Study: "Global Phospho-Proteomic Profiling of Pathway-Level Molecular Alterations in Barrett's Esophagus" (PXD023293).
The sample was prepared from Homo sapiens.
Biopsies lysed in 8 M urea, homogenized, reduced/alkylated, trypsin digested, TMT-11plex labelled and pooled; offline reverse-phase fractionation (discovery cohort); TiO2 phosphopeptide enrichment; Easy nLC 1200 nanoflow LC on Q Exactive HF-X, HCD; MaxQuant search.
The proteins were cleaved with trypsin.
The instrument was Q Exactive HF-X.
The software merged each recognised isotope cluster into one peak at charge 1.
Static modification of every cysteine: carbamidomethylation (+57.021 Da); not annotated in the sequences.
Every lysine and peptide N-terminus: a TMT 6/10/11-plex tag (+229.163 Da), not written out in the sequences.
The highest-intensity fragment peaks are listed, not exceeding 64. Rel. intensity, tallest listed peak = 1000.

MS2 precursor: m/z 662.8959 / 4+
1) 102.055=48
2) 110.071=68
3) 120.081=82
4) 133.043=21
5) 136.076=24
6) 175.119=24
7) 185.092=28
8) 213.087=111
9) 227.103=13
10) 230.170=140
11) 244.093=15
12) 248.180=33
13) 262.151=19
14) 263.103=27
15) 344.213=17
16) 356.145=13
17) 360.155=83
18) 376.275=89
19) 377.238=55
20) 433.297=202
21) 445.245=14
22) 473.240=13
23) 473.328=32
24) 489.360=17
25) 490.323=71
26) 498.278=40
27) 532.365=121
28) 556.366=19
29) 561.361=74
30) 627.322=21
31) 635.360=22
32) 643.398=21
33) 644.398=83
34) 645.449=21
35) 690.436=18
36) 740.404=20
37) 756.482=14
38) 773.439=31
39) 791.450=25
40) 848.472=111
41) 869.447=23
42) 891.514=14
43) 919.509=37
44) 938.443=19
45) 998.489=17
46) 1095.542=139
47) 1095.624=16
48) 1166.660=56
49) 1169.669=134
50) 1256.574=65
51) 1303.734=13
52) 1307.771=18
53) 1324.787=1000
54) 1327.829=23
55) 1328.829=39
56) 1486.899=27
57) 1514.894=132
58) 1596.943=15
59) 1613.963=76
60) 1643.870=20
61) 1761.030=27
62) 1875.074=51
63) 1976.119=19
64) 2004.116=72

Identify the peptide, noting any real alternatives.
NVLSLTNKGEVFNELVGK
Match confidence: secure, 99%

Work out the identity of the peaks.
376.275 -> y1, 433.297 -> y2, 532.365 -> y3, 645.449 -> y4, 344.213 -> b1, 556.366 -> b3, 643.398 -> b4, 756.482 -> b5, 1328.829 -> b8, 1514.894 -> b10, 1613.963 -> b11, 1761.030 -> b12, 1875.074 -> b13, 2004.116 -> b14, 1596.943 -> b11-NH3, 1486.899 -> a10, 1976.119 -> a14, 1324.787 -> prec²⁺, 102.055 -> imm. E, 120.081 -> imm. F, 230.170 -> whole tag

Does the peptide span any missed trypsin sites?
Cleavage was missed after K8, for a total of 1.

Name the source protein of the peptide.
Integrin beta-1 (ITGB1, P05556), residues 221 to 238.

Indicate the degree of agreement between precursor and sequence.
+1.0 ppm, based on a calculated m/z of 662.8952.